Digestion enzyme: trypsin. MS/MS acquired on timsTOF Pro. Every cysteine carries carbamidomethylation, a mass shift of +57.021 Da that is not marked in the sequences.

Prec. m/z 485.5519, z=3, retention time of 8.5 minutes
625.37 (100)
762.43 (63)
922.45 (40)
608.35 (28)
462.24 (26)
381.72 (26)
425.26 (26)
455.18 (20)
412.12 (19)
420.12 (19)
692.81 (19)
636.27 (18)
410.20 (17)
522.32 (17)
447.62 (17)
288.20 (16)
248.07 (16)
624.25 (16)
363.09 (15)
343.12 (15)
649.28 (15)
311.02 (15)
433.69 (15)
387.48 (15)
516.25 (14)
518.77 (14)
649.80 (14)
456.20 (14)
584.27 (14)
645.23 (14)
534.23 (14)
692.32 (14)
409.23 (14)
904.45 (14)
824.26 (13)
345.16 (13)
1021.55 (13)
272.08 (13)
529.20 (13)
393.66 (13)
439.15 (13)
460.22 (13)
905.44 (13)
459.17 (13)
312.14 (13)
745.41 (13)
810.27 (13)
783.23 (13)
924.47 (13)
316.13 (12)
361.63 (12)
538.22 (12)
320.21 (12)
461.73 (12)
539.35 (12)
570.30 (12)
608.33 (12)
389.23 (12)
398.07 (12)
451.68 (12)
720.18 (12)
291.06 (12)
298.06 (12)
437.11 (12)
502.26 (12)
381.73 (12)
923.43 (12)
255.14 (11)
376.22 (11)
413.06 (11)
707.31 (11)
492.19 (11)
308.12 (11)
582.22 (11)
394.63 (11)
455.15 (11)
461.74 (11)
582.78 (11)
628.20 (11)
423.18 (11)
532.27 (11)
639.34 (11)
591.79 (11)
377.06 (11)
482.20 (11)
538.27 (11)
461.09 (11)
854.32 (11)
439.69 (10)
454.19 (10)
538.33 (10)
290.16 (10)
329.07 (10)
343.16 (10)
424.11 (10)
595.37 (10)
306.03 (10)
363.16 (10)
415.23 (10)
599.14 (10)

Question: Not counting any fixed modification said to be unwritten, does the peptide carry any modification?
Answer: No, none to report.

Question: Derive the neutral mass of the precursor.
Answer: 1453.634 Da [(m/z − 1.00728) × 3].

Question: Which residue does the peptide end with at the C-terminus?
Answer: Arginine, R.

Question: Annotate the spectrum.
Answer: 625.37 y5; 762.43 y6; 922.45 y7; 608.35 y5-NH3; 381.72 y6(2+); 425.26 y3; 288.20 y2; 692.32 y11(2+); 904.45 y7-H2O; 1021.55 y8; 905.44 y7-NH3; 459.17 b8(2+); 745.41 y6-NH3; 502.26 y8-H2O(2+); 461.74 y7(2+); 582.78 y9-NH3(2+)

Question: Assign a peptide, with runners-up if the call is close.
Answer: ASDCVCHSLHLR, probability 99%

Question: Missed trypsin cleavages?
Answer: Count: 0.

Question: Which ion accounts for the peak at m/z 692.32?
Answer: m/z 692.32 is assigned as y11(2+), that is, the last 11 residues (SDCVCHSLHLR), charge 2+.

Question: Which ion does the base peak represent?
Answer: The peak at m/z 625.37 comes from y5, that is, the last 5 residues (SLHLR), charge 1+.